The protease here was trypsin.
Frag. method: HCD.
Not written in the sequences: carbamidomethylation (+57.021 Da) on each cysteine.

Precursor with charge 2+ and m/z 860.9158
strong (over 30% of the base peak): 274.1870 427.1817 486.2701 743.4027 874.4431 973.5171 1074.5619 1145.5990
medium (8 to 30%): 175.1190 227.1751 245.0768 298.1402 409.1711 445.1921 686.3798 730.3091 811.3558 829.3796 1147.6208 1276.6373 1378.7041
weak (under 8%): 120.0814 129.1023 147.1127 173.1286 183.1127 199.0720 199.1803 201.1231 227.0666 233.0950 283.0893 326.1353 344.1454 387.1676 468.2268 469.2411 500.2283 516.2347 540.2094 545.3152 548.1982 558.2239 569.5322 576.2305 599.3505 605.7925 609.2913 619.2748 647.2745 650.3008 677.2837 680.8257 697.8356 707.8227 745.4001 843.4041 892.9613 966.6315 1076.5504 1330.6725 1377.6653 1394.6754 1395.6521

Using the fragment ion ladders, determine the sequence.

Precursor record: m/z 860.9158 | charge 2+ | neutral mass 1719.817 Da.

y series, read from the C-terminus, starting from water plus a proton (19.018):
y1 175.1190: +156.1012 = R
y2 274.1870: +99.0680 = V
y4 486.2701: +212.0831 = perhaps D + P (order unknown)
y5 599.3505: +113.0804 = L/I
y6 686.3798: +87.0293 = S
y7 743.4027: +57.0229 = G
y8 874.4431: +131.0404 = M
y9 973.5171: +99.0740 = V
y10 1074.5619: +101.0448 = T
y11 1145.5990: +71.0371 = A
y12 1276.6373: +131.0383 = M
Step from the final y ion to the whole peptide (MH+): 444.19 = a gap (residues unknown)

b ladder (N-terminus first), start = proton (1.007):
b2 245.0768: +244.0695 = perhaps D + E, or M(+15.99) + P (order unknown)
b3 344.1454: +99.0686 = V
b4 445.1921: +101.0467 = T
b5 576.2305: +131.0384 = M
b6 647.2745: +71.0440 = A

Putting the steps together: [244.0695 Da]VTMATVMGSL[212.0831 Da]VR. This is not a full sequence. L stands for leucine or isoleucine, which have the same mass.

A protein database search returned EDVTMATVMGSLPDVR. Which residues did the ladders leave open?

ED accounts for the 244.0695 gap (calc. 244.070).
PD accounts for the 212.0831 gap (calc. 212.080).
Peptide mass: 1719.817 Da (calculated).

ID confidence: 99%
Peaks accounted for: {"int(VT-CO)": 173.1286, "y1": 175.1190, "int(VT-H2O)": 183.1127, "int(VT)": 201.1231, "b2-H2O": 227.0666, "int(TM)": 233.0950, "b2": 245.0768, "y2": 274.1870, "b3-H2O": 326.1353, "b3": 344.1454, "b4-H2O": 427.1817, "b4": 445.1921, "y4-NH3": 469.2411, "y4": 486.2701, "b5-H2O": 558.2239, "b5": 576.2305, "y5": 599.3505, "a6": 619.2748, "b6": 647.2745, "y13-NH3 2+": 680.8257, "y6": 686.3798, "b7-H2O": 730.3091, "y7": 743.4027, "b8-H2O": 829.3796, "y8": 874.4431, "y9": 973.5171, "y10": 1074.5619, "y11": 1145.5990, "y12": 1276.6373}